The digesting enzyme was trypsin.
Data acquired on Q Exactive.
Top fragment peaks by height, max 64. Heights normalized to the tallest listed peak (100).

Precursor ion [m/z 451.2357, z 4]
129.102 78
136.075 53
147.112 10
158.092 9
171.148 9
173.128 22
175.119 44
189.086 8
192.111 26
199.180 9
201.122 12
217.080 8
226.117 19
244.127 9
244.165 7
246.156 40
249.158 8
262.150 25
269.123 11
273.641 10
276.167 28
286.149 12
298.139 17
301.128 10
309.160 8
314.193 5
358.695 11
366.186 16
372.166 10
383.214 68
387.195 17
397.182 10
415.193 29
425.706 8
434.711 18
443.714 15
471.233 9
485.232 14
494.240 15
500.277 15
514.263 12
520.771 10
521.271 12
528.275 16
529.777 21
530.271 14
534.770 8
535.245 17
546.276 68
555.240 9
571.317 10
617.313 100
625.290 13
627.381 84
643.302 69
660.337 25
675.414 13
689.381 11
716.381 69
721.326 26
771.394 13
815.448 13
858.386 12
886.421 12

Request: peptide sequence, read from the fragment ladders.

The 4+ precursor ion, m/z 451.2357, has neutral mass 1800.914 Da.

Starting from water plus a proton (19.018), the y series reads from the C-terminus:
y1 175.119: +156.101 = R
y2 246.156: +71.037 = A
y3 383.214: +137.058 = H
y4 546.276: +163.062 = Y
y5 617.313: +71.037 = A
y6 716.381: +99.068 = V
y7 815.448: +99.067 = V
Going from the last y ion to the whole peptide (MH+): 986.47 = unidentified residues

The b series goes from the N-terminus, and its starting value is a proton (1.007):
b2 286.149: +285.142 = a gap that fits E + R, or V + W (order open)
b3 415.193: +129.044 = E
b4 528.275: +113.082 = L/I
b5 643.302: +115.027 = D
b6 771.394: +128.092 = K
b7 886.421: +115.027 = D

Joining the ladders at b 886.421 and y 815.448: 101.06 = T

Result: [gap 285.142]ELDKDTVVAYHAR, incomplete where a mass is shown. L stands for leucine or isoleucine, which have the same mass.

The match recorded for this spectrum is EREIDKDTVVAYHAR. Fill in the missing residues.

285.142 = ER (calculated 285.144)
Peptide mass: 1800.912 Da (calculated).

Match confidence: 0.99
Fragment ions:
ion	m/z
y5	617.31
y6	716.38
b5	643.30
y3	383.21
y4	546.28
immonium Y	136.08
y1	175.12
y2	246.16
b3	415.19
y3^2	192.11
internal-TV-CO	173.13
b7-H2O^2	434.71
a3	387.20
y3-NH3	366.19
b4	528.28
b7^2	443.71
b8^2	494.24
a4	500.28
b8-H2O^2	485.23
b5-H2O	625.29
y7	815.45
b6	771.39
internal-TV	201.12
b7	886.42
internal-REID	514.26
b2	286.15
b2-NH3	269.12
y6^2	358.70
internal-AYH	372.17
y4^2	273.64
b3-H2O	397.18
internal-YH	301.13
internal-VAYH	471.23
y1-NH3	158.09
internal-DK	244.13
internal-DT	217.08
y5^2	309.16
internal-DT-CO	189.09
b9-H2O^2	534.77